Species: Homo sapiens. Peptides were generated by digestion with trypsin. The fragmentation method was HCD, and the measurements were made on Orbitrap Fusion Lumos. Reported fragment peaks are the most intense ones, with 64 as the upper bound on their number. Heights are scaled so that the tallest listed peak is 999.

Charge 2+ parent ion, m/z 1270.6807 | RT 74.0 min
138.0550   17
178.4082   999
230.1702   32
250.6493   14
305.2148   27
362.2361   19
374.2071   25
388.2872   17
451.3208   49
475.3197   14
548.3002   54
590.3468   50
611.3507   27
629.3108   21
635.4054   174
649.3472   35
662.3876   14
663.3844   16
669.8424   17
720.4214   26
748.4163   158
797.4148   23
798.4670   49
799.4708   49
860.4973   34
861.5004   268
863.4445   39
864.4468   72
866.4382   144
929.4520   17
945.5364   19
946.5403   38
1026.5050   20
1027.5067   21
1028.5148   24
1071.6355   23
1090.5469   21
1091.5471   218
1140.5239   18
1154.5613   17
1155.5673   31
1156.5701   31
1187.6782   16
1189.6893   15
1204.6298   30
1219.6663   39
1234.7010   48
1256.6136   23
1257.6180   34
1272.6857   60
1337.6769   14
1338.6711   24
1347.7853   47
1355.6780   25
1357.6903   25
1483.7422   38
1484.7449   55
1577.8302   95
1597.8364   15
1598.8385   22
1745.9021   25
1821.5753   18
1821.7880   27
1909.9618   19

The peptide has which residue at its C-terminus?
Lysine, K.

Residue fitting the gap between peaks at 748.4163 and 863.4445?
Here the gap is 115.0282, a match for aspartate (D) with its residue mass of 115.0269.

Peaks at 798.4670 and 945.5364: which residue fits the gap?
The step is 147.0694; phenylalanine (F) has residue mass 147.0684 and matches it.

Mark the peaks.
451.3208 = y1 +K[TMTpro], 635.4054 = y3 +PS, 798.4670 = y4 +Y, 945.5364 = y5 +F, 362.2361 = b1 +[TMTpro]-G, 475.3197 = b2 +I, 590.3468 = b3 +D, 748.4163 = b5 +AS, 863.4445 = b6 +D, 1026.5050 = b7 +Y, 1154.5613 = b8 +Q, 720.4214 = a5, 305.2148 = intact tag, 799.4708 = y4 iso1, 1027.5067 = b7 iso1, 1028.5148 = b7 iso2

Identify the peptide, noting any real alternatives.
[TMTpro]-GIDASDYQTVQIFYPSK[TMTpro] (99%)